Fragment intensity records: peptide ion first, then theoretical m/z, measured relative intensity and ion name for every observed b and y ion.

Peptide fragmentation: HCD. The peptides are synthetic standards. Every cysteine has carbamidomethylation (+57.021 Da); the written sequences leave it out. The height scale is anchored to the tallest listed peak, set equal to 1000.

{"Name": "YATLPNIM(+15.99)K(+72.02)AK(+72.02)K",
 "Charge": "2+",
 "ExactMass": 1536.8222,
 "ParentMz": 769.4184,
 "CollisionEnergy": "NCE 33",
 "mz_values": [147.113,235.108,336.155,347.229,418.266,449.239,545.302,601.844,618.382,765.417,878.502,992.544,1089.597,1202.681,1303.729],
 "intensity_values": [91,499,616,90,51,20,475,53,89,100,67,87,1000,57,32],
 "ion": ["y1","b2","b3","y2","y3","b4","y8++","y9++","y4","y5","y6","y7","y8","y9","y10"]}

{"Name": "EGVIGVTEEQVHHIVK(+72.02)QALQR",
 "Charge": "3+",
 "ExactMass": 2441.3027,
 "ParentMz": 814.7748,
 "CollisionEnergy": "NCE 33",
 "mz_values": [175.119,187.071,286.140,303.178,399.224,416.262,456.245,487.299,555.314,582.846,615.357,651.375,656.361,700.910,764.939,815.473,829.460,893.982,914.447,914.542,944.505,994.040,1014.031,1022.550,1027.626,1070.573,1079.092,1128.627,1157.137,1164.685,1301.744,1400.812,1528.871,1657.913,1786.956],
 "intensity_values": [65,286,311,25,17,28,54,50,10,55,57,111,4,37,56,100,100,123,6,205,592,157,82,1000,200,25,319,15,8,299,234,48,17,11,4],
 "ion": ["y1","b2","b3","y2","b4","y3","b5","y4","b6","y9++","y5","y10++","b7","y11++","y12++","y6","y13++","y14++","b9","y7","y15++","y16++","b18++","y17++","y8","b19++","y18++","y19++","y20++","y9","y10","y11","y12","y13","y14"]}

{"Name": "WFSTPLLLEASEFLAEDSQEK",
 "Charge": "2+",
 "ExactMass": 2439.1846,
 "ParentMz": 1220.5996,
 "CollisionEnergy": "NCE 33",
 "mz_values": [147.113,276.155,334.155,421.187,491.246,606.273,735.316,806.353,919.437,1066.505,1282.580,1353.617,1482.659,1595.744],
 "intensity_values": [764,285,903,278,908,991,748,992,738,737,762,1000,847,828],
 "ion": ["y1","y2","b2","b3","y4","y5","y6","y7","y8","y9","y11","y12","y13","y14"]}

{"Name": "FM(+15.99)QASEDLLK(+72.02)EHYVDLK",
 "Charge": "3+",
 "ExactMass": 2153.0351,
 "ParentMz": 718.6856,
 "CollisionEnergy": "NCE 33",
 "mz_values": [147.113,260.197,295.111,375.224,387.711,423.170,474.292,494.207,552.290,608.832,637.356,665.374,722.888,774.414,787.409,825.308,830.925,866.444,903.457,930.473,938.392,1103.573,1216.657,1329.741,1444.768,1573.811,1660.843],
 "intensity_values": [400,1000,469,210,23,177,134,62,49,62,154,88,63,275,56,18,134,130,302,43,19,465,259,82,61,21,48],
 "ion": ["y1","y2","b2","y3","y6++","b3","y4","b4","y8++","y9++","y5","y10++","y11++","y6","y12++","b7","y13++","y14++","y7","y15++","b8","y8","y9","y10","y11","y12","y13"]}

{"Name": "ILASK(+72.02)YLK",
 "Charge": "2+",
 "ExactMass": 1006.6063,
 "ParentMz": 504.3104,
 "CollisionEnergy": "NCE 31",
 "mz_values": [147.113,227.175,260.197,298.213,312.192,385.245,391.226,423.260,447.768,623.376,710.408,781.445,861.508,894.529],
 "intensity_values": [197,346,64,20,1,4,17,108,33,47,185,1000,2,294],
 "ion": ["y1","b2","y2","b3","y4++","b4","y6++","y3","y7++","y4","y5","y6","b7","y7"]}

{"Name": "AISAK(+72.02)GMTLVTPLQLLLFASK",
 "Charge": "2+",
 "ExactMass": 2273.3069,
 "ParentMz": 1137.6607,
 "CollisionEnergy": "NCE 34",
 "mz_values": [147.113,185.128,234.145,272.160,305.182,343.198,452.250,543.314,565.334,600.335,678.419,731.376,791.503,832.423,919.561,945.507,1129.698,1230.746,1329.814,1442.898,1543.946,1674.986,1732.008],
 "intensity_values": [225,471,307,647,327,289,563,165,359,96,240,111,212,159,147,130,1000,718,494,234,287,84,233],
 "ion": ["y1","b2","y2","b3","y3","b4","y4","b5","y5","b6","y6","b7","y7","b8","y8","b9","y10","y11","y12","y13","y14","y15","y16"]}

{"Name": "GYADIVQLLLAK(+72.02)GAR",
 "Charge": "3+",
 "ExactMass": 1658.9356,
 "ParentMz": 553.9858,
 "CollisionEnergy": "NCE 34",
 "mz_values": [175.119,221.092,246.156,287.669,292.129,303.178,344.211,407.156,503.294,520.240,574.331,619.309,687.415,747.367,800.499,860.451,913.583,973.535,1041.641,1140.710],
 "intensity_values": [144,245,23,37,549,323,55,102,302,117,740,84,1000,92,478,96,239,28,155,61],
 "ion": ["y1","b2","y2","y5++","b3","y3","y6++","b4","y4","b5","y5","b6","y6","b7","y7","b8","y8","b9","y9","y10"]}